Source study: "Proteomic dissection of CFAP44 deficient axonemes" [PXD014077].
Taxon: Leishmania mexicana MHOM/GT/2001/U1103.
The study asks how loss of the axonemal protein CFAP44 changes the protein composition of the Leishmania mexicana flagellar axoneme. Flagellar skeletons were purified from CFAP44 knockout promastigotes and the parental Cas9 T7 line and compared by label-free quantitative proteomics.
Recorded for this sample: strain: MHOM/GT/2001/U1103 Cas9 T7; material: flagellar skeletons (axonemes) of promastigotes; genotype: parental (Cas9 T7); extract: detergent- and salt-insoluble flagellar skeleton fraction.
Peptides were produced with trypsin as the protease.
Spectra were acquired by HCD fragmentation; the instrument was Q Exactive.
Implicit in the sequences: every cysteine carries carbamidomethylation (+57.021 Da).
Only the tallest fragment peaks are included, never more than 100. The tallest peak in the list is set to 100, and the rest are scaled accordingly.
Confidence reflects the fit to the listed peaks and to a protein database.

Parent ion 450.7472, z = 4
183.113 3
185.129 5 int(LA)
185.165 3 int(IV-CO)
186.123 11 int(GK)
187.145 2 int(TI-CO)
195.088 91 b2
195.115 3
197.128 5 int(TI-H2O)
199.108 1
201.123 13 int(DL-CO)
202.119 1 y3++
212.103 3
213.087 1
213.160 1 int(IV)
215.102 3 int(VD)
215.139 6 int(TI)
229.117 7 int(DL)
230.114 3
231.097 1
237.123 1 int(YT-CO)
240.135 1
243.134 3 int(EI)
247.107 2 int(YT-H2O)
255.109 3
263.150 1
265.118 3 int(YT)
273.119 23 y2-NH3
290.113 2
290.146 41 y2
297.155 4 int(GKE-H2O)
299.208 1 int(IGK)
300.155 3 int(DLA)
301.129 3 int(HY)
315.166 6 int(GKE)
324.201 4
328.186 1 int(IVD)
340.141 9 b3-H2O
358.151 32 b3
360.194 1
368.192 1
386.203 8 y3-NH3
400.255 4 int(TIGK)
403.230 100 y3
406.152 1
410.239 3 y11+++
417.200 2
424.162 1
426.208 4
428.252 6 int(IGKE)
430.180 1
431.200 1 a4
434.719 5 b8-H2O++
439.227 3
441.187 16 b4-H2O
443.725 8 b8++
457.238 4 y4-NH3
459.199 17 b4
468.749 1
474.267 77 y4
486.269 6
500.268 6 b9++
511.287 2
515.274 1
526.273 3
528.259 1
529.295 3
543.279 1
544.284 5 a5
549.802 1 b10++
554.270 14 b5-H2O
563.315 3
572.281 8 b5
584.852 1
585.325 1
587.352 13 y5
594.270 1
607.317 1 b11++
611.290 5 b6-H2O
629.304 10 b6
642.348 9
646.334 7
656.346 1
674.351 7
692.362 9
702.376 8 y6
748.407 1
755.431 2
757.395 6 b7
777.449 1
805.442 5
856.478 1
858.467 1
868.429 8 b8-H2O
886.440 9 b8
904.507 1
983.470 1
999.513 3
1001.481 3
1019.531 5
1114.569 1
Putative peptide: GHYTIGKEIVDLALDR
ID confidence: 99%
Formula: C80H130N22O25; Theoretical neutral mass: 1798.9577 Da; Precursor error: +1.1 ppm; Bonds covered: 13 of 15; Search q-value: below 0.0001; Measured neutral mass: 1798.960 Da; Order not shown by the fragments: G1-H2, D15-R16